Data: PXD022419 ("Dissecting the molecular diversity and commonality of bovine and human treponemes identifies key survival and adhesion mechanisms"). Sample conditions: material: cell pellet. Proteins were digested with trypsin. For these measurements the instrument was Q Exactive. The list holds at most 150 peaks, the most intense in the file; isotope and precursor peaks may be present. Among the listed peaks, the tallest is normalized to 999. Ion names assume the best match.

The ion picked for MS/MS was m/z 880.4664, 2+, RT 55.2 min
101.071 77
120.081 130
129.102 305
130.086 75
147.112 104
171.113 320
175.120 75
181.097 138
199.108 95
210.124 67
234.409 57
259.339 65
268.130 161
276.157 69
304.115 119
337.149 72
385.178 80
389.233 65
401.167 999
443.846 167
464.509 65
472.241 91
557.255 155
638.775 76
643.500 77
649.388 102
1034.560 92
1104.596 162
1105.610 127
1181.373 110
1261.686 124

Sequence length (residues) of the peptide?
17 residues long.

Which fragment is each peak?
147.112 is y1 | 276.157 is y2 | 389.233 is y3 | 649.388 is y5 | 1104.596 is y10 | 199.108 is b2 | 401.167 is b4 | 557.255 is b6 | 129.102 is y1-18 | 130.086 is y1-17 | 181.097 is b2-18 | 268.130 is b3-18 | 171.113 is a2 | 304.115 is internal-TSD | 101.071 is imm. Q | 120.081 is imm. F

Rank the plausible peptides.
PTSDVGVAGAQQFILEK (prob. 99%)